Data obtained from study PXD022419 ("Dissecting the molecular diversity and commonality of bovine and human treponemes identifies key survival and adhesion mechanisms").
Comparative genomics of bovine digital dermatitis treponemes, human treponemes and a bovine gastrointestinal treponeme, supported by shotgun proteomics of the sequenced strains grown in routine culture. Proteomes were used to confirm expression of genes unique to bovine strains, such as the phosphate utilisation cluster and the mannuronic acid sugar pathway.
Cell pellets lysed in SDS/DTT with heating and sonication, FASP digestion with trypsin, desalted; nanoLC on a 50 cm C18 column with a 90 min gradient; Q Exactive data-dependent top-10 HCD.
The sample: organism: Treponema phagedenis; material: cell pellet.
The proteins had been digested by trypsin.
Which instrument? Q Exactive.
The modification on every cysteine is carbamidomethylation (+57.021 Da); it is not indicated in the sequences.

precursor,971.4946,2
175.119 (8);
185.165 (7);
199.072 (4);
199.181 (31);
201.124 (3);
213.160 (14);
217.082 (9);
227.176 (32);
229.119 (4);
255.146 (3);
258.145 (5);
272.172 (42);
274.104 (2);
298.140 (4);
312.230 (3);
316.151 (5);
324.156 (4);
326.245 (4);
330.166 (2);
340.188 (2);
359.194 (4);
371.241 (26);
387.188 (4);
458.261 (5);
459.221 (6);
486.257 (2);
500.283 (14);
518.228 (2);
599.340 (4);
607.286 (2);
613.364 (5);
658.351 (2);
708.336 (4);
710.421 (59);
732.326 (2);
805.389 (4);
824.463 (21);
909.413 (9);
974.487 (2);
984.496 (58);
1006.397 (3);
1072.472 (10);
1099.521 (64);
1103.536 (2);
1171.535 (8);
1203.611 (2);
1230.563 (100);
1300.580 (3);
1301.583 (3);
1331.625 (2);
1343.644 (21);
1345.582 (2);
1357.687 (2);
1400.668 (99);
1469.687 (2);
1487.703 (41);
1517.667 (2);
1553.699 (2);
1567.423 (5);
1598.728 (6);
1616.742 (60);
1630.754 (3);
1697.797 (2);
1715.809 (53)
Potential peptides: {"LIVESGLMDCNPIEVPR": "99%"}
Mods: only the fixed ones
Calculated mass: 1940.9700 Da
Bonds covered: 15 of 16
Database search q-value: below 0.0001
What each peak is:
| m/z | ion |
|---|---|
| 175.119 | y1 |
| 272.172 | y2 |
| 371.241 | y3 |
| 500.283 | y4 |
| 613.364 | y5 |
| 710.421 | y6 |
| 824.463 | y7 |
| 984.496 | y8 |
| 1099.521 | y9 |
| 1230.563 | y10 |
| 1343.644 | y11 |
| 1400.668 | y12 |
| 1487.703 | y13 |
| 1616.742 | y14 |
| 1715.809 | y15 |
| 227.176 | b2 |
| 326.245 | b3 |
| 599.340 | b6 |
| 255.146 | y2-NH3 |
| 1469.687 | y13-H2O |
| 1598.728 | y14-H2O |
| 1697.797 | y15-H2O |
| 199.181 | a2 |
| 185.165 | internal-IV-CO |
| 199.072 | internal-ES-H2O |
| 201.124 | internal-VE-CO |
| 213.160 | internal-IV |
| 217.082 | internal-ES |
| 229.119 | internal-VE |
| 258.145 | internal-SGL |
| 274.104 | internal-ESG |
| 298.140 | internal-VES-H2O |
| 316.151 | internal-VES |
| 340.188 | internal-PIE |
| 387.188 | internal-ESGL |